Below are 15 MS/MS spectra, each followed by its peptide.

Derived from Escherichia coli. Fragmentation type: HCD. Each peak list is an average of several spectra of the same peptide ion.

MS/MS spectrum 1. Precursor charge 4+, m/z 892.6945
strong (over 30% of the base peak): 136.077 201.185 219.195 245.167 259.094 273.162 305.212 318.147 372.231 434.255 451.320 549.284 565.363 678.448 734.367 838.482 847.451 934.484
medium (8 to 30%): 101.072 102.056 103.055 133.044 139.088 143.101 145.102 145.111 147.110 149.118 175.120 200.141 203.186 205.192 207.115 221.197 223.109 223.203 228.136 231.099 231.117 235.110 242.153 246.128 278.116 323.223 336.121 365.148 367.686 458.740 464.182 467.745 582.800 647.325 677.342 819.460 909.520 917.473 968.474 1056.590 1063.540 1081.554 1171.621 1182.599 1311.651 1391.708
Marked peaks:
y(1) +K[+304.2054] 451.320
y(2) +N 565.363
y(3) +L 678.448
y(4) +C[+57.0215] 838.482
y(5) +A 909.520
y(6) +F 1056.590
y(7) +D 1171.621
y(9) +GY 1391.708
b(1) +[+304.2054]-E 434.255
b(2) +D 549.284
b(3) +Q 677.342
b(4) +G 734.367
b(5) +I 847.451
b(6) +S 934.484
b(7) +F 1081.554
b(8) +T 1182.599
b(9) +E 1311.651
b(7)-18 1063.540
a(5) 819.460
internal NL-28 200.141
internal SF-28 207.115
internal NL 228.136
internal TE 231.099
internal SF 235.110
internal LQ 242.153
internal YN 278.116
internal GYD 336.121
internal SYN 365.148
internal QGYD 464.182
imm. Q 101.072
imm. E 102.056
imm. C(cam) 133.044
imm. Y 136.077
tag ion 305.212
Putative peptide: [+304.2054]-EDQGISFTEFSYNLLQGYDFAC[+57.0215]LNK[+304.2054] (0.99)
Modifications: an iTRAQ 8-plex tag on the N-terminus, carbamidomethylation on C22 and an iTRAQ 8-plex tag on K25 | Elemental formula: C147[13C]14H239N37[15N]2O50S | Matched intensity: 59% | Taxon: Escherichia coli | Order not shown by the fragments: F10-Q16, G17-Y18

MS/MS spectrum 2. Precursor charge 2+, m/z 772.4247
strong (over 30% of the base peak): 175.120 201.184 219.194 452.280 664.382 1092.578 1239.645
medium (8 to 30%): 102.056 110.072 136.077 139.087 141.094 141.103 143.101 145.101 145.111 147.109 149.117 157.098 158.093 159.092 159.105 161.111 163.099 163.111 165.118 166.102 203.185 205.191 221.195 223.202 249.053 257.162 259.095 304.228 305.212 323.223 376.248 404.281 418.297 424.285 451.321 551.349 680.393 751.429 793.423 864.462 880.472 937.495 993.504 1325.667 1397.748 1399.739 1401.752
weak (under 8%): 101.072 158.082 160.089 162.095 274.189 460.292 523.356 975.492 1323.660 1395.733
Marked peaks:
y(1) +R 175.120
y(2) +V 274.189
y(4) +SV 460.292
y(6) +GF 664.382
y(7) +E 793.423
y(8) +A 864.462
y(9) +E 993.504
y(10) +V 1092.578
b(1) +[+304.2054]-F 452.280
b(2) +V 551.349
b(3) +E 680.393
b(4) +A 751.429
b(5) +E 880.472
b(6) +G 937.495
y(1)-17 158.093
y(2)-17 257.162
y(9)-18 975.492
a(1) 424.285
a(2) 523.356
imm. E 102.056
tag ion 305.212
Putative peptide: [+304.2054]-FVEAEGFSVVR (0.99)
Modifications: an iTRAQ 8-plex tag on the N-terminus | Elemental formula: C64[13C]7H110N17[15N]O20 | Matched intensity: 37% | Taxon: Escherichia coli | Order not shown by the fragments: S8-V9

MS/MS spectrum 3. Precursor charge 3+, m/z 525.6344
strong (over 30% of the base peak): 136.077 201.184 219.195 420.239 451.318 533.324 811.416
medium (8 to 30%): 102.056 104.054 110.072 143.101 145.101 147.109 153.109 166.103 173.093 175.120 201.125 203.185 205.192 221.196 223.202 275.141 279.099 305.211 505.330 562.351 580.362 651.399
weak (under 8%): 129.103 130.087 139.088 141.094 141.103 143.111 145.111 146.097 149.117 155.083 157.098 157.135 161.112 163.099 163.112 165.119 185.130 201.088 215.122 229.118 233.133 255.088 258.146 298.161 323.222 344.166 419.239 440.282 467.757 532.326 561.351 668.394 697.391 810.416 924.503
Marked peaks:
y(1) +K[+304.2054] 451.318
y(2) +E 580.362
y(3) +A 651.399
b(1) +[+304.2054]-D 420.239
b(2) +I 533.324
b(4) +YD 811.416
b(5) +I 924.503
y(2)-18 562.351
a(2) 505.330
a(3) 668.394
internal IA-28 157.135
internal AE-28 173.093
internal IA 185.130
internal AE 201.088
internal DI-28 201.125
internal DI 229.118
internal YD 279.099
imm. E 102.056
imm. Y 136.077
tag ion 305.211
Putative peptide: [+304.2054]-DIYDIAEK[+304.2054] (0.99)
Modifications: an iTRAQ 8-plex tag on the N-terminus and an iTRAQ 8-plex tag on K8 | Elemental formula: C57[13C]14H115N15[15N]2O22 | Matched intensity: 62% | Taxon: Escherichia coli | Order not shown by the fragments: Y3-D4

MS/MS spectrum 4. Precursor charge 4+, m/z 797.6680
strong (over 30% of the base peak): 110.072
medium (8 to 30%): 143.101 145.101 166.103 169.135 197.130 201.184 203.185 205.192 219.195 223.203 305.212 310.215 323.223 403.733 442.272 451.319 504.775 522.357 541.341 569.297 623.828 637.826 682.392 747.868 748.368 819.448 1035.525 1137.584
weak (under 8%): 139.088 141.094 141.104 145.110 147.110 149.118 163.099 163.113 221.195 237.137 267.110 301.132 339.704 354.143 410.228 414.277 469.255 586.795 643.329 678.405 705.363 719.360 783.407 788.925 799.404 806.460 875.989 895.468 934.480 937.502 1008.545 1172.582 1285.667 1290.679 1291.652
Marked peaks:
y(1) +K[+304.2054] 451.319
y(2) +A 522.357
y(3) +C[+57.0215] 682.392
y(4) +H 819.448
y(4)^2 410.228
y(5) +D 934.480
y(6) +T 1035.525
y(7) +H 1172.582
y(7)^2 586.795
y(8) +L 1285.667
y(8)^2 643.329
y(13)^2 875.989
b(1) +[+304.2054]-H 442.272
b(2) +V 541.341
b(3) +H 678.405
b(3)^2 339.704
b(4) +Q 806.460
b(4)^2 403.733
b(5) +M 937.502
b(5)^2 469.255
b(6) +A 1008.545
b(6)^2 504.775
b(7) +E 1137.584
b(7)^2 569.297
b(8)^2 +H 637.826
b(9)^2 +Y 719.360
b(10)^2 +G 747.868
b(13)^2 +VPV 895.468
y(11)-18^2 788.925
a(1) 414.277
internal VP-28 169.135
internal VP 197.130
internal VH 237.137
internal EH 267.110
internal HY 301.132
internal PVI 310.215
internal HTD 354.143
imm. H 110.072
tag ion 305.212
b(10)^2+i 748.368
Putative peptide: [+304.2054]-HVHQMAEHYGVPVILHTDHC[+57.0215]AK[+304.2054] (0.99)
Modifications: an iTRAQ 8-plex tag on the N-terminus, carbamidomethylation on C20 and an iTRAQ 8-plex tag on K22 | Elemental formula: C127[13C]14H219N41[15N]2O37S2 | Matched intensity: 69% | Taxon: Escherichia coli | Order not shown by the fragments: V11-V13

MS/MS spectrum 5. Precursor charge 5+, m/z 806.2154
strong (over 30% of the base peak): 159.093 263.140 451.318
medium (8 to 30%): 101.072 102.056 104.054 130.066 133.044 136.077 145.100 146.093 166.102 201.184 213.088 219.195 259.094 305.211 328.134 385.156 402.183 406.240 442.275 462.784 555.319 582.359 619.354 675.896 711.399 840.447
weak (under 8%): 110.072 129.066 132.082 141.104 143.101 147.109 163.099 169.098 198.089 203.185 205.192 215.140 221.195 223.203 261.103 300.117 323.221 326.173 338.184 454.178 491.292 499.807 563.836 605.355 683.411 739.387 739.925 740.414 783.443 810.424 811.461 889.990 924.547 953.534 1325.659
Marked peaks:
y(1) +K[+304.2054] 451.318
y(2) +M 582.359
y(3) +E 711.399
y(4) +E 840.447
y(5) +I 953.534
y(8) +GEW 1325.659
b(1) +[+304.2054]-H 442.275
b(3) +LQ 683.411
b(4) +Q 811.461
b(4)^2 406.240
b(5) +L 924.547
b(5)^2 462.784
b(6)^2 +G 491.292
b(7)^2 +Q 555.319
b(8)^2 +Q 619.354
b(9)^2 +I 675.896
b(10)^2 +Q 739.925
b(11)^2 +S 783.443
internal SPD 300.117
internal PDL 326.173
imm. Q 101.072
imm. E 102.056
imm. M 104.054
imm. H 110.072
imm. W 159.093
tag ion 305.211
b(10)^2+i 740.414
Putative peptide: [+304.2054]-HLQQLGQQIQSPDLPAWEDNVGEWIEEMK[+304.2054] (0.99)
Modifications: an iTRAQ 8-plex tag on the N-terminus and an iTRAQ 8-plex tag on K29 | Elemental formula: C165[13C]14H276N46[15N]2O55S | Matched intensity: 42% | Taxon: Escherichia coli | Order not shown by the fragments: L2-Q3, P12-V21, G22-W24

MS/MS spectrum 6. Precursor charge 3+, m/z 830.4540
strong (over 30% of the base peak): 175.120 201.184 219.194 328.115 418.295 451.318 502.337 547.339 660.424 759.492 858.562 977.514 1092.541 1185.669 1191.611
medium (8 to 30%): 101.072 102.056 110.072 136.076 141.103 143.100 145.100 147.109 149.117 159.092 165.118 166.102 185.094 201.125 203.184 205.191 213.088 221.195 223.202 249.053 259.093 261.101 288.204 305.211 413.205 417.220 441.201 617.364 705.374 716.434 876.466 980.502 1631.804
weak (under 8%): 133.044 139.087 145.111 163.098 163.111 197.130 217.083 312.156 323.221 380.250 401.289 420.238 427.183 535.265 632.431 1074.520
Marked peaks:
y(1) +R 175.120
y(2) +I 288.204
y(3) +I 401.289
y(4) +T 502.337
y(5) +D 617.364
y(6) +V 716.434
y(7) +C[+57.0215] 876.466
y(8) +T 977.514
y(9) +D 1092.541
y(10) +V 1191.611
y(14) 1631.804
b(1) +[+304.2054]-I 418.295
b(2) +E 547.339
b(3) +I 660.424
b(4) +V 759.492
b(5) +V 858.562
b(8) +PDD 1185.669
a(3) 632.431
internal PD-28 185.094
internal VP 197.130
internal PD 213.088
internal DT 217.083
internal VPD 312.156
internal PDD 328.115
internal VPDD 427.183
internal PDDI 441.201
imm. E 102.056
imm. C(cam) 133.044
tag ion 305.211
Putative peptide: [+304.2054]-IEIVVPDDIVDTC[+57.0215]VDTIIR (0.99)
Modifications: an iTRAQ 8-plex tag on the N-terminus and carbamidomethylation on C13 | Elemental formula: C102[13C]7H185N26[15N]O36S | Matched intensity: 66% | Taxon: Escherichia coli | Order not shown by the fragments: P6-D8

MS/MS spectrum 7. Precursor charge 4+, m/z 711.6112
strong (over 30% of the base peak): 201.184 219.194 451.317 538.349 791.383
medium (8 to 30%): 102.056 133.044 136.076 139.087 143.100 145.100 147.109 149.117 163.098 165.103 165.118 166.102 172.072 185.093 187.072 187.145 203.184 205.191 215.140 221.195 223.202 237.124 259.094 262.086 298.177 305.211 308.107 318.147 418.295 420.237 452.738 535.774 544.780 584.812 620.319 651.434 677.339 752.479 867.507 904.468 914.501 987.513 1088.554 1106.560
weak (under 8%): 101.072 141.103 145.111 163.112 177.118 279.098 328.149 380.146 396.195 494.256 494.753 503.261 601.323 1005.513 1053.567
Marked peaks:
y(1) +K[+304.2054] 451.317
y(2) +S 538.349
y(3) +L 651.434
y(4) +T 752.479
y(5) +D 867.507
y(7) +DA 1053.567
b(1) +[+304.2054]-D 420.237
b(3) +AE 620.319
b(4) +G 677.339
b(5) +N 791.383
b(6) +I 904.468
b(7) +T 1005.513
b(8) +T 1106.560
b(8)-18 1088.554
internal GN 172.072
internal EG 187.072
internal IT-28 187.145
internal IT 215.140
internal C[+57.0215]T 262.086
internal YD 279.098
internal FC[+57.0215] 308.107
internal TYD 380.146
imm. E 102.056
imm. C(cam) 133.044
imm. Y 136.076
tag ion 305.211
Putative peptide: [+304.2054]-DAEGNITTIFC[+57.0215]TYDADTLSK[+304.2054] (0.99)
Modifications: an iTRAQ 8-plex tag on the N-terminus, carbamidomethylation on C11 and an iTRAQ 8-plex tag on K20 | Elemental formula: C109[13C]14H195N29[15N]2O43S | Matched intensity: 57% | Taxon: Escherichia coli | Order not shown by the fragments: A2-E3, I9-Y13, D14-A15

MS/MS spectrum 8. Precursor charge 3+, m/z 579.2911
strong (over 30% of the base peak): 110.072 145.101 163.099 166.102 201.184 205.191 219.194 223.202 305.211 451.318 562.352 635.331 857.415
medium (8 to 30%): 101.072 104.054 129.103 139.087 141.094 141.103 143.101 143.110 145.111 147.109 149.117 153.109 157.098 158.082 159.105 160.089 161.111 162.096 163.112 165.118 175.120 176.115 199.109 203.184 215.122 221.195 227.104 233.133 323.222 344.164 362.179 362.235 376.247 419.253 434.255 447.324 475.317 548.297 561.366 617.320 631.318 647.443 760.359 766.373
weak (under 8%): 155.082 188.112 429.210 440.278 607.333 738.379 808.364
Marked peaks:
y(1) +R 175.120
y(5) 631.318
y(6) +E 760.359
y(7) +P 857.415
y(7)^2 429.210
b(1) +[+304.2054]-E 434.255
b(2) +N 548.297
b(3) +S 635.331
b(4) +M 766.373
b(3)-18 617.320
a(3) 607.333
a(4) 738.379
imm. Q 101.072
imm. M 104.054
tag ion 305.211
Putative peptide: [+304.2054]-ENSMLPEAEQQR (0.90)
Modifications: an iTRAQ 8-plex tag on the N-terminus | Elemental formula: C64[13C]7H118N21[15N]O26S | Matched intensity: 17% | Taxon: Escherichia coli | Order not shown by the fragments: A8-Q11

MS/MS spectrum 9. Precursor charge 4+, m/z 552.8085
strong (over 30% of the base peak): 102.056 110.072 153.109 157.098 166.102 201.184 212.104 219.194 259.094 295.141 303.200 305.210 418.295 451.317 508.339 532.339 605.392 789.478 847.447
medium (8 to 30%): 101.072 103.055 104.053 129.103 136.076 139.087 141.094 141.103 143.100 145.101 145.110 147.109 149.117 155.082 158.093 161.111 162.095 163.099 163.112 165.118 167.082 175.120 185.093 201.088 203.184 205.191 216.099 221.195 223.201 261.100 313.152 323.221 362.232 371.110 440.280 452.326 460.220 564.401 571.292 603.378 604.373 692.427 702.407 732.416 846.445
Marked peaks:
y(1) +K[+304.2054] 451.317
y(2) +G 508.339
y(3) +P 605.392
y(3)^2 303.200
y(4) +S 692.427
y(5) +P 789.478
b(1) +[+304.2054]-I 418.295
b(2) +N 532.339
b(3) +A 603.378
b(4) +E 732.416
b(5) +D 847.447
internal PNT-18 295.141
internal PNT 313.152
internal PNTF 460.220
imm. E 102.056
tag ion 305.210
y(1)+i 452.326
b(3)+i 604.373
Putative peptide: [+304.2054]-INAEDPNTFLPSPGK[+304.2054] (0.99)
Modifications: an iTRAQ 8-plex tag on the N-terminus and an iTRAQ 8-plex tag on K15 | Elemental formula: C85[13C]14H158N24[15N]2O30 | Matched intensity: 45% | Taxon: Escherichia coli | Order not shown by the fragments: P6-L10

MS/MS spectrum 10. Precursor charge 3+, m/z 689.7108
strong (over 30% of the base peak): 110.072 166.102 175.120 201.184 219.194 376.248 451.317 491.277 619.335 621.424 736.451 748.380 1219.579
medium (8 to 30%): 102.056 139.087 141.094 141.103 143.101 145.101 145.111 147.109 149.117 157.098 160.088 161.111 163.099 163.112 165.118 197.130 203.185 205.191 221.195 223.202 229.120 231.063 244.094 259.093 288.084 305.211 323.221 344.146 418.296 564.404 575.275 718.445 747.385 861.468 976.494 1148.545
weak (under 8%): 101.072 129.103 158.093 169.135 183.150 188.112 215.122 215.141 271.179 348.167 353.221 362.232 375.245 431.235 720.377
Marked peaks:
y(1) +K[+304.2054] 451.317
y(2) +I 564.404
y(3) +G 621.424
b(1) +[+304.2054]-A 376.248
b(2) +N[+0.9840] 491.277
b(4) +GA 619.335
b(5) +E 748.380
b(6) +I 861.468
b(7) +D 976.494
b(9) +DG 1148.545
b(10) +A 1219.579
y(4)-17 718.445
a(5) 720.377
internal N[+0.9840]GA 244.094
internal DDG 288.084
internal IDD 344.146
imm. E 102.056
tag ion 305.211
Putative peptide: [+304.2054]-AN[+0.9840]GAEIDDGAINGIK[+304.2054] (0.99)
Modifications: an iTRAQ 8-plex tag on the N-terminus, deamidation on N2 and an iTRAQ 8-plex tag on K15 | Elemental formula: C74[13C]14H147N23[15N]2O31 | Matched intensity: 42% | Taxon: Escherichia coli | Order not shown by the fragments: G3-A4, D8-G9, I11-N12

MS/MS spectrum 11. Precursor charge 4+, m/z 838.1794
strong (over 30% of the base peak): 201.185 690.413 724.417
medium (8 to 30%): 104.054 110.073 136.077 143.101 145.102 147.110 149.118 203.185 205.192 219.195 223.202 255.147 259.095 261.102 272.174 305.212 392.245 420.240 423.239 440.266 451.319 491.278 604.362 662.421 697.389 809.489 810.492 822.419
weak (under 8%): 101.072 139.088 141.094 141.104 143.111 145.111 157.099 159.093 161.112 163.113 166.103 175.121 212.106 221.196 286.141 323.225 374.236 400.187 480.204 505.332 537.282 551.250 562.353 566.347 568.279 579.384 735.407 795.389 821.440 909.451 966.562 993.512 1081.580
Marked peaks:
y(1) +K[+304.2054] 451.319
y(2) +D 566.347
y(3) +M 697.389
y(6) +GLV 966.562
y(7) +N[+0.9840] 1081.580
b(1) +[+304.2054]-D 420.240
b(2) +A 491.278
b(3) +L 604.362
b(4) +M 735.407
b(14)^3 795.389
a(1) 392.245
internal N[+0.9840]GL 286.141
imm. Q 101.072
imm. M 104.054
imm. H 110.073
imm. Y 136.077
imm. W 159.093
tag ion 305.212
Putative peptide: [+304.2054]-DALMQEYDDK[+304.2054]WHQN[+0.9840]GLVMDK[+304.2054] (0.99)
Modifications: an iTRAQ 8-plex tag on the N-terminus, an iTRAQ 8-plex tag on K10, deamidation on N14 and an iTRAQ 8-plex tag on K20 | Elemental formula: C126[13C]21H229N36[15N]3O45S2 | Matched intensity: 25% | Taxon: Escherichia coli | Order not shown by the fragments: Q5-Q13, G15-V17

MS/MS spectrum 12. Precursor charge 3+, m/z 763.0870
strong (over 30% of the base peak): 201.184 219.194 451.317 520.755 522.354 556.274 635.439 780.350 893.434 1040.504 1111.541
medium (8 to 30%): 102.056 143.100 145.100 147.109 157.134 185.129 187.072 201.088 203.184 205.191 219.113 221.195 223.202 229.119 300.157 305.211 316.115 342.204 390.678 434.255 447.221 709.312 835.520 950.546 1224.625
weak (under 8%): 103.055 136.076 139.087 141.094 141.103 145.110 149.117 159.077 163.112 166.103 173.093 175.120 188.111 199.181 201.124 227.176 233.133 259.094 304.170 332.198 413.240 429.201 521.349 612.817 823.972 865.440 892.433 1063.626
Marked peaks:
y(1) +K[+304.2054] 451.317
y(2) +A 522.354
y(3) +L 635.439
y(5) +AE 835.520
y(6) +D 950.546
y(7) +L 1063.626
b(1) +[+304.2054]-E 434.255
b(3) +C[+57.0215]D 709.312
b(4) +A 780.350
b(5) +L 893.434
b(6) +F 1040.504
b(7) +A 1111.541
b(8) +L 1224.625
a(5) 865.440
internal AL-28 157.134
internal DA-28 159.077
internal AE-28 173.093
internal AL 185.129
internal DA 187.072
internal LL-28 199.181
internal AE 201.088
internal LD-28 201.124
internal FA 219.113
internal LL 227.176
internal LD 229.119
internal DAL 300.157
internal DAE 316.115
internal ALF 332.198
internal LLD 342.204
internal ALLD 413.240
internal LDAE 429.201
internal DALF 447.221
imm. E 102.056
tag ion 305.211
Putative peptide: [+304.2054]-EC[+57.0215]DALFALLDAELAK[+304.2054] (0.99)
Modifications: an iTRAQ 8-plex tag on the N-terminus, carbamidomethylation on C2 and an iTRAQ 8-plex tag on K15 | Elemental formula: C88[13C]14H167N23[15N]2O31S | Matched intensity: 70% | Taxon: Escherichia coli | Order not shown by the fragments: C2-D3, A11-E12

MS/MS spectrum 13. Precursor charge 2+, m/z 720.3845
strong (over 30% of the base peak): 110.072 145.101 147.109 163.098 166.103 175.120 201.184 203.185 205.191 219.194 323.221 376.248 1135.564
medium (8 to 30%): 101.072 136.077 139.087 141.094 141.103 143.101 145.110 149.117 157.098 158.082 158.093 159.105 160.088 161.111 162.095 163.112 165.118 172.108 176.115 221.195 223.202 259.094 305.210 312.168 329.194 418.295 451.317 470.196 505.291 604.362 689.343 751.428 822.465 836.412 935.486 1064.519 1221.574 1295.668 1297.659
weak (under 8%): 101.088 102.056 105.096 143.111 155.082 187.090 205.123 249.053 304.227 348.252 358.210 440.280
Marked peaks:
y(1) +R 175.120
y(3) +PG 329.194
y(6) +VTC[+57.0215] 689.343
y(7) +F 836.412
y(8) +V 935.486
y(9) +E 1064.519
b(1) +[+304.2054]-A 376.248
b(2) +E 505.291
b(3) +V 604.362
b(4) +F 751.428
y(1)-17 158.093
y(3)-17 312.168
a(1) 348.252
imm. E 102.056
tag ion 305.210
Putative peptide: [+304.2054]-AEVFVTC[+57.0215]PGR (0.99)
Modifications: an iTRAQ 8-plex tag on the N-terminus and carbamidomethylation on C7 | Elemental formula: C56[13C]7H102N17[15N]O18S | Matched intensity: 20% | Taxon: Escherichia coli | Order not shown by the fragments: V5-C7, P8-G9

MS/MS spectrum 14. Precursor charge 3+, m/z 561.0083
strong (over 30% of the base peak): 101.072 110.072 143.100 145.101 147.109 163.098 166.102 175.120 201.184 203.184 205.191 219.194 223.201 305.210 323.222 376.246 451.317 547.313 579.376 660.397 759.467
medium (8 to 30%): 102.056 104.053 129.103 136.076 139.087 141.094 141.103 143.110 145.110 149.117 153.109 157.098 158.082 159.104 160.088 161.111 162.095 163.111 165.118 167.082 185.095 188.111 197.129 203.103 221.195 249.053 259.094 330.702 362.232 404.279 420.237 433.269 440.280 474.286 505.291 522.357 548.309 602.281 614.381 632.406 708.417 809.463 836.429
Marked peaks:
y(1) +K[+304.2054] 451.317
y(2) +A 522.357
y(3) +G 579.376
y(4) +E 708.417
y(5) +T 809.463
b(1) +[+304.2054]-G 362.232
b(2) +A 433.269
b(3) +N 547.313
b(4) +L 660.397
b(5) +V 759.467
a(4) 632.406
internal NLVL 440.280
imm. E 102.056
tag ion 305.210
b(3)+i 548.309
Putative peptide: [+304.2054]-GANLVLTEGAK[+304.2054] (0.99)
Modifications: an iTRAQ 8-plex tag on the N-terminus and an iTRAQ 8-plex tag on K11 | Elemental formula: C60[13C]14H129N19[15N]2O22 | Matched intensity: 30% | Taxon: Escherichia coli | Order not shown by the fragments: none

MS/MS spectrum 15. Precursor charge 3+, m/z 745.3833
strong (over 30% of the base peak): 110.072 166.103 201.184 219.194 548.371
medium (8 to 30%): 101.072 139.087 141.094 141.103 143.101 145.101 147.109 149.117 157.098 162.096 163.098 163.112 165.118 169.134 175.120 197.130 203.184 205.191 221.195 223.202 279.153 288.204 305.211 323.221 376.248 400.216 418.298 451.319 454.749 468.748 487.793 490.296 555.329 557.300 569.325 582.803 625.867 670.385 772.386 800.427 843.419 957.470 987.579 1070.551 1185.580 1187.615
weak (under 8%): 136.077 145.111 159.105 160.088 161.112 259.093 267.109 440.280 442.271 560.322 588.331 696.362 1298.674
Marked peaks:
y(1) +R 175.120
y(2) +I 288.204
y(6) 772.386
y(7) +A 843.419
y(8) +N 957.470
y(9) +L 1070.551
y(10) +D 1185.580
y(11) +I 1298.674
b(1) +[+304.2054]-H 442.271
b(2) +D 557.300
b(2)^2 279.153
b(3) +I 670.385
b(4)^2 +E 400.216
b(5)^2 +H 468.748
b(7)^2 +ID 582.803
b(9)^2 +LN 696.362
imm. H 110.072
tag ion 305.211
Putative peptide: [+304.2054]-HDIEHIDLNAPEEEIR (0.99)
Modifications: an iTRAQ 8-plex tag on the N-terminus | Elemental formula: C89[13C]7H152N27[15N]O33 | Matched intensity: 36% | Taxon: Escherichia coli | Order not shown by the fragments: P11-E14